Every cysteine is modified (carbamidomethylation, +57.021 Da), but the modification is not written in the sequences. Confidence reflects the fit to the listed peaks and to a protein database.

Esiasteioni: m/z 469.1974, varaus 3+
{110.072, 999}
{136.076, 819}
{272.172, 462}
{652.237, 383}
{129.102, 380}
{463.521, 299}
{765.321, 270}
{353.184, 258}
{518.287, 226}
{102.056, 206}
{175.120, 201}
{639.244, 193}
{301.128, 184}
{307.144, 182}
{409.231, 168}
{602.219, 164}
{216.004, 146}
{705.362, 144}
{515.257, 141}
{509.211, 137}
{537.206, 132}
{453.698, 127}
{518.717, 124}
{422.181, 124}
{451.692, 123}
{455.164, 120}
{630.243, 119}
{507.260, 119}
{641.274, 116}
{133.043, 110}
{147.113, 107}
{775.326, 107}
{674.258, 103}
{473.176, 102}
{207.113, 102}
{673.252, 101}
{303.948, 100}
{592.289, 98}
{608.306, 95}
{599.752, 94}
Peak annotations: imm(H) at 110.07, y5 at 652.24, parent-17(3+) at 463.52, y6 at 765.32, imm(E) at 102.06, y1 at 175.12, y10(2+) at 639.24, y4 at 537.21, y3 at 422.18, y7(2+) at 451.69, y10-18(2+) at 630.24, b5 at 641.27, imm(C(cam)) at 133.04
Candidate peptides:
1. KEDMHLDDCSR (0.90)
Mods: only the fixed ones | Precursor mass error: -4.1 ppm | Explained intensity: 40% | From protein: Sarcoplasmic/endoplasmic reticulum calcium ATPase 3 (Atp2a3, Q64518) | Position in protein: 573-583 | Organism: Mus musculus

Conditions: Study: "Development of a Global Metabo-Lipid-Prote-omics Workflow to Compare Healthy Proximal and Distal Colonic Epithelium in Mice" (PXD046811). The sample was obtained from Mus musculus. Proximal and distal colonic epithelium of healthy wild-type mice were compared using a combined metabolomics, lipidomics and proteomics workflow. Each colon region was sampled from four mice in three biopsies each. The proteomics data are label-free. Peptides were produced with trypsin as the protease. Spectra were acquired by HCD fragmentation; the instrument was Q Exactive HF-X.